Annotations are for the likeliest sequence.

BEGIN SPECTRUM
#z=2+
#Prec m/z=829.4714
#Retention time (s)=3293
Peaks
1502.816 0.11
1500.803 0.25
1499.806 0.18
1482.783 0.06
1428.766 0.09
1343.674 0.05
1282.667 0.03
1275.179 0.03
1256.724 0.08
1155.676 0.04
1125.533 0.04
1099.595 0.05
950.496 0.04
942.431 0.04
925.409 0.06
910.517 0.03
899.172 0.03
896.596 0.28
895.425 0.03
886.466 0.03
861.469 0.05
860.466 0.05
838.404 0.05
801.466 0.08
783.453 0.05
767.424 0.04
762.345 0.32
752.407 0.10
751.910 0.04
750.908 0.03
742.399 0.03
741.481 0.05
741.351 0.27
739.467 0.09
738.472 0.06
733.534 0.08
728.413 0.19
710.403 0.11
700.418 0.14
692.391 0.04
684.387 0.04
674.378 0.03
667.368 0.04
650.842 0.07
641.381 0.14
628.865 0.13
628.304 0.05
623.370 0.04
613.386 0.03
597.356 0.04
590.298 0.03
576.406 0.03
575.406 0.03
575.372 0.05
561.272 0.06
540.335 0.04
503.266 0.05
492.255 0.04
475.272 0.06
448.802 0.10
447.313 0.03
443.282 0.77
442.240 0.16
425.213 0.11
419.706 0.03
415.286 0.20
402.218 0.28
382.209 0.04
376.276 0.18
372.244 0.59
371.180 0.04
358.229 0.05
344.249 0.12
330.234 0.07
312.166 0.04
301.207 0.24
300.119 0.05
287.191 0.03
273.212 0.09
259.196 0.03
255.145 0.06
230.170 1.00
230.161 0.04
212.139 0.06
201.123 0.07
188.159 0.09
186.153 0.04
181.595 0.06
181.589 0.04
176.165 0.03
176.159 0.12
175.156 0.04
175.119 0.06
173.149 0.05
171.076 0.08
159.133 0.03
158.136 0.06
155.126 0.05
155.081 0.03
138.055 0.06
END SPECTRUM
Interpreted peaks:
230.170  cleaved tag
762.345  b6
896.596  y3
402.218  b2
376.276  y1
628.865  y7(2+)
1256.724  y7
733.534  y2
475.272  a3
925.409  b7
503.266  b3
1155.676  y6
259.196  a1
1282.667  b8
590.298  b4
287.191  b1
Candidate peptides:
#1 [+229.1629]-GDTSGDYK[+229.1629]K[+229.1629] - 0.99
Mods: a TMT 6/10/11-plex tag on the N-terminus, a TMT 6/10/11-plex tag on K8 and a TMT 6/10/11-plex tag on K9; Theoretical neutral mass: 1656.9291 Da; Precursor error: -0.5 ppm; Intensity explained: 28%; Bonds covered: 7 of 8; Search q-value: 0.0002; Precursor neutral mass: 1656.928 Da

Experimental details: The material is from Sus scrofa domesticus. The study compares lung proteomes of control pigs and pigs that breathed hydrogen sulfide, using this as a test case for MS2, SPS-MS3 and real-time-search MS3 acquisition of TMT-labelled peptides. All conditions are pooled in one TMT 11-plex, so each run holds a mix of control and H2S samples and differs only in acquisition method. Experimental condition: material: lung tissue; tmt mix: control and hydrogen sulfide inhalation lung samples; fraction: fraction 4. Peptides were generated by digestion with trypsin. Spectra from Orbitrap Fusion Lumos, fragmentation method HCD.